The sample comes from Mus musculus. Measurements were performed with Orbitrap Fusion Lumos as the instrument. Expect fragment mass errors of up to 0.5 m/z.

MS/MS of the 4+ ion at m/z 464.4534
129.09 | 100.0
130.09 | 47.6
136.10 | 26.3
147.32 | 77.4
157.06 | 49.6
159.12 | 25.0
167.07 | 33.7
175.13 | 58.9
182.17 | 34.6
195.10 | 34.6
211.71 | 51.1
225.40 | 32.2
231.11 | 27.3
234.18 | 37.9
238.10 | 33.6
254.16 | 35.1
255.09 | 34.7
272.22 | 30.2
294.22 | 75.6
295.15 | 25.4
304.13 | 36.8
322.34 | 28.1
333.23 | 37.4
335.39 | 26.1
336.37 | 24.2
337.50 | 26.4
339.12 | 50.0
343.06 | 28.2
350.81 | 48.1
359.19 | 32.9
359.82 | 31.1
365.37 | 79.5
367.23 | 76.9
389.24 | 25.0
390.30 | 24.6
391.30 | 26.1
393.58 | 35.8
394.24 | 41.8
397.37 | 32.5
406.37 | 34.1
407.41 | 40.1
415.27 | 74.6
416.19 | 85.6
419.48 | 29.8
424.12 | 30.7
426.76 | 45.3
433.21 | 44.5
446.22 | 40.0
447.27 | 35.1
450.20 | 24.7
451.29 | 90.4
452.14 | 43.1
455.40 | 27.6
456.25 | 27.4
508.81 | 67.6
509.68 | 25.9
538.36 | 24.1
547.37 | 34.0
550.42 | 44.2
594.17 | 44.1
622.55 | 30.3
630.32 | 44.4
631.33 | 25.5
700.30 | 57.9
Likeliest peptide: RHS(ph)SGSM(ox)DDRPSISAR
Confidence: 0.65
Runners-up: RHSS(ph)GSM(ox)DDRPSISAR (0.20); RHSSGS(ph)M(ox)DDRPSISAR (0.10)
Localization is not certain.
Protein match: Small G protein signaling modulator 1 (Sgsm1, Q8BPQ7)
Residues: 227-242
Protein's organism: Mus musculus
Observed mass: 1853.784 Da
Peak labels for the leading candidate:
m/z 129.09: a1
m/z 175.13: y1
m/z 231.11: b3(2+)
m/z 294.22: b2
m/z 333.23: y3
m/z 433.21: a3
m/z 446.22: y4
m/z 450.20: b4-H3PO4
m/z 451.29: y8(2+)
m/z 508.81: y9(2+)
m/z 630.32: y6